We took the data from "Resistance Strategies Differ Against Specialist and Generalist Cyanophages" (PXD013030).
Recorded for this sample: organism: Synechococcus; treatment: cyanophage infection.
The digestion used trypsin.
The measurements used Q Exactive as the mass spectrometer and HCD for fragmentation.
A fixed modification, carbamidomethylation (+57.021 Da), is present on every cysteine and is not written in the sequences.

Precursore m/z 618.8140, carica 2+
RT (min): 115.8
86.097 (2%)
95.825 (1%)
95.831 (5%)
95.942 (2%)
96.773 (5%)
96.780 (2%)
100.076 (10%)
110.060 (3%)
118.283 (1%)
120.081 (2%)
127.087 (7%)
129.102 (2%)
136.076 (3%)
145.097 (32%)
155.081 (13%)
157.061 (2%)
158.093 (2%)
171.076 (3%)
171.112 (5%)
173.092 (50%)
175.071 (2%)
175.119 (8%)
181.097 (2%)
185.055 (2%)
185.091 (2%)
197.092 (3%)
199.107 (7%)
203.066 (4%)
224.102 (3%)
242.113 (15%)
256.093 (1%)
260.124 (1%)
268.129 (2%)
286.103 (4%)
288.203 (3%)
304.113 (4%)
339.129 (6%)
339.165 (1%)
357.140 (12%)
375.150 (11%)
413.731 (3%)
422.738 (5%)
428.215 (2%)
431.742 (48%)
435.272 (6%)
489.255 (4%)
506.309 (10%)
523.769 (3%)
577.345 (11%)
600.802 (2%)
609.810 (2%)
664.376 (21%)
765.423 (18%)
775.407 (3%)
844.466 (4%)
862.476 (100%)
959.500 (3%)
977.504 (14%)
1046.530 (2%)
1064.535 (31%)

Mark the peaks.
y1+ 175.119
y2+ 288.203
y3+ 435.272
y4+ 506.309
y5+ 577.345
y6+ 664.376
y7+ 765.423
y8+ 862.476
y8++ 431.742
y9+ 977.504
y9++ 489.255
y10+ 1064.535
b2+ 173.092
b3+ 260.124
b4+ 375.150
y1-NH3+ 158.093
y8-H2O+ 844.466
y8-H2O++ 422.738
y9-H2O+ 959.500
y10-H2O+ 1046.530
y10-H2O++ 523.769
b2-H2O+ 155.081
b3-H2O+ 242.113
b4-H2O+ 357.140
a2+ 145.097
p-H2O++ 609.810
internal PT-CO 171.112
internal SD-CO 175.071
internal PT-H2O 181.097
internal SD-H2O 185.055
internal PT 199.107
internal SD 203.066
internal TSD-H2O 286.103
internal TSD 304.113
internal PTSAA 428.215
immonium L/I 86.097
immonium F 120.081

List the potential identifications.
ATSDPTSAAFLR
P(correct): 99%

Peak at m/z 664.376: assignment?
Peak m/z 664.376 -> y6+: the last 6 residues (SAAFLR), charge 1+.

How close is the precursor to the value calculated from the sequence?
Against the calculated m/z of 618.8146, the error is -0.9 ppm.